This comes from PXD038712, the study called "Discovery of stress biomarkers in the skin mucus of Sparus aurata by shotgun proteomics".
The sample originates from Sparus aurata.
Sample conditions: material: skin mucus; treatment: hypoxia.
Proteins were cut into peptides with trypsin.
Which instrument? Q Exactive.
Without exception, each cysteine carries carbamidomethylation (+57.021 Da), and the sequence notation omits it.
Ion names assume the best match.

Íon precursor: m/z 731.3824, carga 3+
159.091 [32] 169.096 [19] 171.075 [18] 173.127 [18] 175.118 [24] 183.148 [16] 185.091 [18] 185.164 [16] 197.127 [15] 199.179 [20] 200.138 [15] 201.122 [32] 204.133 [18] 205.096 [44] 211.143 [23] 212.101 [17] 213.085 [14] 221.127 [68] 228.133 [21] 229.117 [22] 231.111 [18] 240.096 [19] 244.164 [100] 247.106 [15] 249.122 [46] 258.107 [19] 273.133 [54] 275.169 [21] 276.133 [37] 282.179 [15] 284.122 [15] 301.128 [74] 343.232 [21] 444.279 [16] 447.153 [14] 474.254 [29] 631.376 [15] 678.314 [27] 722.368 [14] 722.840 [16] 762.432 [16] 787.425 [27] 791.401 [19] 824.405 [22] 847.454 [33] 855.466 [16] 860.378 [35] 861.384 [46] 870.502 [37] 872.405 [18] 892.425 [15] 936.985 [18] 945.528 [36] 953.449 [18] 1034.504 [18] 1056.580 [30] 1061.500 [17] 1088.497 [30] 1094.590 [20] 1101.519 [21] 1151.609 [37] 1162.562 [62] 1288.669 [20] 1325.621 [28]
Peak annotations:
175.118  y1
221.127  a2
231.111  b2-H2O
249.122  b2
787.425  y16++
936.985  y19++
1094.590  y11
1151.609  y12
1288.669  y13
Suggested sequence: TFAPAMTAIHGPPITGPNVSGR
Chance of being right: 90%
Chemical formula: C97H154N28O28S; Calculated monoisotopic mass: 2191.1208 Da; Precursor error: +2.1 ppm; Bond coverage: 7 of 21; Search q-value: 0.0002; Species: Sparus aurata; Measured neutral mass: 2191.125 Da
Likely also present: HYGAGWLSMANAGK (2+, m/z 731.85): y2 204.133, y3 275.169, b2 301.128, y8 791.401, b8 872.405, y10 1034.504, y12 1162.562, y13 1325.621